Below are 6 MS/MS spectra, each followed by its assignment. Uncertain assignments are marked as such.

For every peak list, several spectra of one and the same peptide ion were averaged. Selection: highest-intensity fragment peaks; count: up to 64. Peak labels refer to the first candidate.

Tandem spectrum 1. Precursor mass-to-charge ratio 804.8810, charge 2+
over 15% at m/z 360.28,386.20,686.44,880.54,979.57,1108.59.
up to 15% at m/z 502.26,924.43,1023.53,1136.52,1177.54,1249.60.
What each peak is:
360.28  y4
686.44  y7
880.54  y9
979.57  y10
1108.59  y11
1136.52  b11
1249.60  b12
1177.54  y12-H2O
386.20  a4
Top hit: Q[Gln->pyro-Glu]MGNSEVGHVNLGAGR (prob. 90%)
Theoretical neutral mass: 1607.7474 Da; Matched intensity: 91%; Protein's organism: Escherichia coli

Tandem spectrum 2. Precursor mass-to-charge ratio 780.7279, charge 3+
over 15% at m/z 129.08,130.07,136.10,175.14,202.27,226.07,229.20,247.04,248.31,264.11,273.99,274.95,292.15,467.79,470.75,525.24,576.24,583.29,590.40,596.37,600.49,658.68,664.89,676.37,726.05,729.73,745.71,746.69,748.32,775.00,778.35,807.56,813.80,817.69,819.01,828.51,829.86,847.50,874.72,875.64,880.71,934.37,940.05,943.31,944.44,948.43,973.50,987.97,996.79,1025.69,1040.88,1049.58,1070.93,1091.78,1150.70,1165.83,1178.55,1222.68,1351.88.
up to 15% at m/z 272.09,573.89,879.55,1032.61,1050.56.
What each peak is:
934.37  y7
467.79  y7²⁺
1049.58  y8
1150.70  y9
817.69  y14²⁺
874.72  y15²⁺
948.43  y16²⁺
996.79  y17²⁺
664.89  y17³⁺
292.15  b2
778.35  b7
129.08  y1-H2O
973.50  b9-NH3
264.11  a2
576.24  b5-NH3 or y9²⁺
775.00  parent-H2O³⁺
136.10  Y immonium
1050.56  y8 iso1
Top hit: QYGPFNAIVEATDKTWQLMK (prob. 90%)
Theoretical neutral mass: 2339.1620 Da; Matched intensity: 34%; Protein's organism: Escherichia coli

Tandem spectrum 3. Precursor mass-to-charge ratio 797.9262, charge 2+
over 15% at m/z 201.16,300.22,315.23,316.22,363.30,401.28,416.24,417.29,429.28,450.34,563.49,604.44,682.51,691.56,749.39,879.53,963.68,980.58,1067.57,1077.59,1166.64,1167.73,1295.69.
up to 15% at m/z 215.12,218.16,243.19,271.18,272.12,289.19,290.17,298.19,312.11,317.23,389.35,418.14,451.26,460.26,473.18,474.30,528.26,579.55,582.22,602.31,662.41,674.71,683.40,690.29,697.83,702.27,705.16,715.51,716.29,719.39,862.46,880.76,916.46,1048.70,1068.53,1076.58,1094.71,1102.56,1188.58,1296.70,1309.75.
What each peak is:
363.30  y3
450.34  y4
563.49  y5
662.41  y6
719.39  y7
879.53  y8
980.58  y9
1067.57  y10
1166.64  y11
1295.69  y12
705.16  y13²⁺
300.22  b3
429.28  b4
528.26  b5
716.29  b7
862.46  y8-NH3
272.12  a3
401.28  a4
451.26  y4 iso1
1068.53  y10 iso1
1167.73  y11 iso1
1296.70  y12 iso1
Top hit: ADIEVSTC[Carbamidomethyl]GVISPL[Label:13C(6)]K (prob. 99%)
Theoretical neutral mass: 1593.8379 Da; Matched intensity: 46%; Protein's organism: Escherichia coli

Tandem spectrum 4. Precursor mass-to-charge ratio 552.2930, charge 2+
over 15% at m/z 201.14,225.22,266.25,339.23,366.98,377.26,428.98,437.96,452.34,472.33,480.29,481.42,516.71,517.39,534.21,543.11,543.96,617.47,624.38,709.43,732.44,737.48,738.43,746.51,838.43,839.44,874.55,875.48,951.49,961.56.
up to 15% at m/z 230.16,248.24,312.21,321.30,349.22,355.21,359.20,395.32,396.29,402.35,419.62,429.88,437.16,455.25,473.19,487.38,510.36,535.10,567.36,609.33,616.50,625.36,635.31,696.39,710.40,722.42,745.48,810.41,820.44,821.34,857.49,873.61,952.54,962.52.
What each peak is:
266.25  y2
395.32  y3
510.36  y4
624.38  y5
737.48  y6
874.55  y7
437.96  y7²⁺
961.56  y8
481.42  y8²⁺
516.71  y9²⁺
230.16  b3
480.29  b5
709.43  b7
838.43  b8
248.24  y2-H2O
377.26  y3-H2O
857.49  y7-NH3
349.22  b4-H2O
820.44  b8-H2O
821.34  b8-NH3
339.23  a4
452.34  a5
810.41  a8
543.11  parent-H2O²⁺
625.36  y5 iso1
710.40  b7 iso1
738.43  y6 iso1
839.44  b8 iso1
875.48  y7 iso1
962.52  y8 iso1
Top hit: AASHLNDEL[Label:13C(6)]K (prob. 99%)
Theoretical neutral mass: 1102.5714 Da; Matched intensity: 63%; Protein's organism: Escherichia coli

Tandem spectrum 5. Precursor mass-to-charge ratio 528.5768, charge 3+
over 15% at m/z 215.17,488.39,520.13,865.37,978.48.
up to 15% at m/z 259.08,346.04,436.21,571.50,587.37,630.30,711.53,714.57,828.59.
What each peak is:
436.21  y4
978.48  y9
215.17  a2
Top hit: EIFSENGFHSASMK (prob. 60%)

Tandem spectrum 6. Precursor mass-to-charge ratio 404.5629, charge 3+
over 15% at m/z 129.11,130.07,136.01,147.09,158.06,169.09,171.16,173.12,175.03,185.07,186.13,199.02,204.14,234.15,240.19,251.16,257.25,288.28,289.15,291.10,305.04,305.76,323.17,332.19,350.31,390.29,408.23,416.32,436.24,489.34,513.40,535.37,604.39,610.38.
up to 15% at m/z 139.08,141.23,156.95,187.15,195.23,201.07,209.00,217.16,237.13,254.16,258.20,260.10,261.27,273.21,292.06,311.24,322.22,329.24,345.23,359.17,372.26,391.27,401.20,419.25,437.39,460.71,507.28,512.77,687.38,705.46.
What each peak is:
147.09  y1
204.14  y2
291.10  y3
390.29  y4
489.34  y5
186.13  b2
323.17  b3
436.24  b4
535.37  b5
129.11  y1-H2O
273.21  y3-H2O
372.26  y4-H2O
169.09  b2-NH3
419.25  b4-NH3
408.23  a4
507.28  a5
391.27  y4 iso1
437.39  b4 iso1
Top hit: NAHLVSTVVSGK (prob. 99%)
Theoretical neutral mass: 1210.6670 Da; Matched intensity: 40%; Protein's organism: Escherichia coli

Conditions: Sample from Escherichia coli. The fragments were produced by HCD. Low-resolution MS/MS; allow 0.5 m/z on fragment masses.